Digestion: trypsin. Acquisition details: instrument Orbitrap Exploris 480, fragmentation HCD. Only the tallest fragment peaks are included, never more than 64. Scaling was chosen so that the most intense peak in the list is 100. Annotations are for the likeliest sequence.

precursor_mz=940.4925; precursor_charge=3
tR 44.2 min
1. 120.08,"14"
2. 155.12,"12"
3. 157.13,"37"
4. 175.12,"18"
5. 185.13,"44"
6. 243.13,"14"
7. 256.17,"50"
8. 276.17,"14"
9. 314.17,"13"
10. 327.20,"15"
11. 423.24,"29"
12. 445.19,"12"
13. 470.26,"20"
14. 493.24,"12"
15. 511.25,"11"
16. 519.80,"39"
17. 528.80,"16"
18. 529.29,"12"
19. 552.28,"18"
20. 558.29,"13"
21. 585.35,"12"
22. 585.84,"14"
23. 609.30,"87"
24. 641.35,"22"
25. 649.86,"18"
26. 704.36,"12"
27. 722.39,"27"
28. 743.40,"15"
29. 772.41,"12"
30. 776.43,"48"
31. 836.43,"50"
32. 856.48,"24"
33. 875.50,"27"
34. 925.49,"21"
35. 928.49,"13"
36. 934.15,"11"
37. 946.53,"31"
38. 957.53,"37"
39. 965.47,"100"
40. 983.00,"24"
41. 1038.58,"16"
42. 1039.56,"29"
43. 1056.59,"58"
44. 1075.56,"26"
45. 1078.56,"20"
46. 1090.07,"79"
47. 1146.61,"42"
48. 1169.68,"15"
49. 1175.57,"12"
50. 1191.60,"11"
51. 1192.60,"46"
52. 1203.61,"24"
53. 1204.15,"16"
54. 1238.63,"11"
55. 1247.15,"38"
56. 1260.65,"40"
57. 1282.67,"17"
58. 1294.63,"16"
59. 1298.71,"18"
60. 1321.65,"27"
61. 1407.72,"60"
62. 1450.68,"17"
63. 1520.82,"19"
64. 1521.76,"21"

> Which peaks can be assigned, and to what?
175.12 y1 +R, 776.43 y7, 875.50 y8 +V, 946.53 y9 +A, 1075.56 y10 +E, 1146.61 y11 +A, 1260.65 y12 +N, 1407.72 y13 +F, 704.36 y13^2+, 1520.82 y14 +I, 925.49 y17^2+ +DTL, 983.00 y18^2+ +D, 1039.56 y19^2+ +L, 1090.07 y20^2+ +T, 1203.61 y22^2+ +NI, 1247.15 y23^2+ +S, 1282.67 y24^2+ +A, 185.13 b2 +AL, 256.17 b3 +A, 327.20 b4 +A, 641.35 b7 +SNI, 529.29 y10-H2O^2+, 1238.63 y23-NH3^2+, 511.25 b6-NH3, 157.13 a2, 243.13 int. LE, 120.08 imm F

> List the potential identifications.
* ALAASNITLDDTLIFNAEAVSLESGKR, 90%